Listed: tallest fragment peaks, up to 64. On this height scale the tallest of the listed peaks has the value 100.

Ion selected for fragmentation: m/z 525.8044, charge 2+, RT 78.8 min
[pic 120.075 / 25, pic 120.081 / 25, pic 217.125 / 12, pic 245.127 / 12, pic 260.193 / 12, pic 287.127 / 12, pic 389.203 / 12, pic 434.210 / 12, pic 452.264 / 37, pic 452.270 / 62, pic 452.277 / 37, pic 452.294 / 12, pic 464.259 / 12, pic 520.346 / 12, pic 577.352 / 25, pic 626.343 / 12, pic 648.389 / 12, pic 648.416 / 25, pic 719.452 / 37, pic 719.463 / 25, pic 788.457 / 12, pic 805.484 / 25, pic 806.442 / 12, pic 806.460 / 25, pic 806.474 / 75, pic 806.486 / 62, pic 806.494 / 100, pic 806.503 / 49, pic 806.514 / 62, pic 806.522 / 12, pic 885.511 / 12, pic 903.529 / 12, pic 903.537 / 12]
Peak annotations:
| m/z | ion |
|---|---|
| 260.193 | y2 |
| 520.346 | y4 |
| 648.416 | y6 |
| 719.452 | y7 |
| 806.474 | y8 |
| 903.529 | y9 |
| 452.270 | y9^2 |
| 245.127 | b2 |
| 788.457 | y8-18 |
| 885.511 | y9-18 |
| 120.081 | imm. F |
Rank 1: FPSAGAFLLK
Match confidence: near certain
Monoisotopic mass: 1049.5910 Da; Cleavages seen: 6 of 9; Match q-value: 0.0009; Order not fixed by the main ion series: G5-A6, F7-L8, L9-K10

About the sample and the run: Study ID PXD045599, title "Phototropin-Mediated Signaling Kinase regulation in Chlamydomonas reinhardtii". The sample is from Chlamydomonas reinhardtii. Proteins were proteolysed with trypsin. The spectra were recorded on TripleTOF 5600.